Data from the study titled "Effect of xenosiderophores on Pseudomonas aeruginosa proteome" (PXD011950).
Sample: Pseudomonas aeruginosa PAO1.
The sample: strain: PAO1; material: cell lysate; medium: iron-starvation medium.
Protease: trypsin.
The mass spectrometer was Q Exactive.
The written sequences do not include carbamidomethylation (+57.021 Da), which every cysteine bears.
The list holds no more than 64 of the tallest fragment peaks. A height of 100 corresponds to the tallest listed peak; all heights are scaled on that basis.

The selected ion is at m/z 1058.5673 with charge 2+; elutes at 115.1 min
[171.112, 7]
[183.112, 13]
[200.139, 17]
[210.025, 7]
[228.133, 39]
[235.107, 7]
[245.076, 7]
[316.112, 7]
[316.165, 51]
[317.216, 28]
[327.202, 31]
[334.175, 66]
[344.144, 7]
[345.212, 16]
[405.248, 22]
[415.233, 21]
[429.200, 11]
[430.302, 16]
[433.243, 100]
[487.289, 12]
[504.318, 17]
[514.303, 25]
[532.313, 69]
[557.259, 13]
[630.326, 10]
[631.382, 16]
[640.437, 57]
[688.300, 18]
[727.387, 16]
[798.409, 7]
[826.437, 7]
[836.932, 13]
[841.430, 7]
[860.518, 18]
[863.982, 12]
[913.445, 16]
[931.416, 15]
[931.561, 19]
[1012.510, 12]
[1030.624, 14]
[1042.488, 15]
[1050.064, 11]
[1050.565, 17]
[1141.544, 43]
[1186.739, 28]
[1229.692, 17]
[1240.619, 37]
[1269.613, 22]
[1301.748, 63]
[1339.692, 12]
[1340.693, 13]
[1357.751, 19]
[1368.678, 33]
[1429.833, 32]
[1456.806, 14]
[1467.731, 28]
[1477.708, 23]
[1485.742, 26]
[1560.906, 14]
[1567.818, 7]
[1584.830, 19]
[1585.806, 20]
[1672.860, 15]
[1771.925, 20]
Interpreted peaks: [(171.112, "b2"), (317.216, "y3"), (429.200, "b4"), (430.302, "y4"), (557.259, "b5"), (640.437, "y6"), (688.300, "b6"), (860.518, "y8"), (931.561, "y9"), (1030.624, "y10"), (1050.064, "prec-17^2+"), (1050.565, "prec-17^2+ M+1"), (1186.739, "y12")]
Shortlist:
1) GIEEQMKNGVVAGYPLIGLK (high)
Mods: none | Calculated mass: 2115.1398 Da | Mass error: -9.3 ppm | Cleavages seen: 11 of 19 | Neutral mass: 2115.120 Da | Order taken from the database: G1-I2, K7-N8, G9-V10, G13-Y14, P15-L16, G18-K20